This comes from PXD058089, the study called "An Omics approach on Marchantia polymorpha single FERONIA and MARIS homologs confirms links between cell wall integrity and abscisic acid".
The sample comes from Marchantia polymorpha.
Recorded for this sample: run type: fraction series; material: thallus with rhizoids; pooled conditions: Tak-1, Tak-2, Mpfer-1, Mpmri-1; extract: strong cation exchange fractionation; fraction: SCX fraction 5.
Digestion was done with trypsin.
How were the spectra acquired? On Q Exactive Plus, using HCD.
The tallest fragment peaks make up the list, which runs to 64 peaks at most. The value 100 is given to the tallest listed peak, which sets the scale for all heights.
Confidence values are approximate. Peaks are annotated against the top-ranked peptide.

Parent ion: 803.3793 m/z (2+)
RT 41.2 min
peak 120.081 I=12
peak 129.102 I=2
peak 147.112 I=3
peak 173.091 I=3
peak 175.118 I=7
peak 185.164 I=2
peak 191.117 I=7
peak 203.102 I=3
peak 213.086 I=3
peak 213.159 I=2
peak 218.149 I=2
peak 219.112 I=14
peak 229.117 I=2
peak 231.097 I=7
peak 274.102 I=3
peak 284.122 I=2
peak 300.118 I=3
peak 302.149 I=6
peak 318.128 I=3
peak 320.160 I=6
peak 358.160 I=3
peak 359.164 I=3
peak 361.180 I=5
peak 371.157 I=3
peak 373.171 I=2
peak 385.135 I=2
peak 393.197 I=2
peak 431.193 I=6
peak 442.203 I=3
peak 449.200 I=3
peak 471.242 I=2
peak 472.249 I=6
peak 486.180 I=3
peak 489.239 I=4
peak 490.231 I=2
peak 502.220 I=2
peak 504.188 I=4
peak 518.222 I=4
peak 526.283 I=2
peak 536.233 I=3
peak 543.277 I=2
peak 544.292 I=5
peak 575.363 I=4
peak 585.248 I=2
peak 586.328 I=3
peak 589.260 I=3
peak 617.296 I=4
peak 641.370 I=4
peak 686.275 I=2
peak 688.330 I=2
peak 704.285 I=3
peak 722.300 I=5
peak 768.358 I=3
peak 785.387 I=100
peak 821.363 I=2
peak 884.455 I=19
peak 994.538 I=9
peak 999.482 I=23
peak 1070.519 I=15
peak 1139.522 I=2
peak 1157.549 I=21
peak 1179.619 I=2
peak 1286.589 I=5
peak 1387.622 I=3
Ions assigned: y1 +R = 175.118, y3 +GE = 361.180, y4 +Q = 489.239, y5 +Q = 617.296, y6 +A = 688.330, y7 +P = 785.387, y7(2+) = 393.197, y8 +V = 884.455, y9 +D = 999.482, y10 +A = 1070.519, y11 +S = 1157.549, y12 +E = 1286.589, b2 +FA = 219.112, b3 +T = 320.160, b4 +E = 449.200, b5 +S = 536.233, b7 +AD = 722.300, b8 +V = 821.363, y7-17 = 768.358, b3-18 = 302.149, b4-18 = 431.193, b5-18 = 518.222, b6-18 = 589.260, b7-18 = 704.285, a2 = 191.117, int AT = 173.091, int TE-28 = 203.102, int TE-18 = 213.086, int TE = 231.097, int SAD = 274.102, int TES-18 = 300.118, int TES = 318.128, int SADV = 373.171, imm. F = 120.081
Peptide candidates:
* FATESADVPAQQGER, high, 99%
Chemical formula: C67H104N20O26
Calculated monoisotopic mass: 1604.7431 Da
Precursor error: +0.6 ppm
Explained intensity: 78%
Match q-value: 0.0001
From protein: Uncharacterized protein (AXG93_1913s1460, A0A176WJK4)
Organism: Marchantia polymorpha
Precursor neutral mass: 1604.744 Da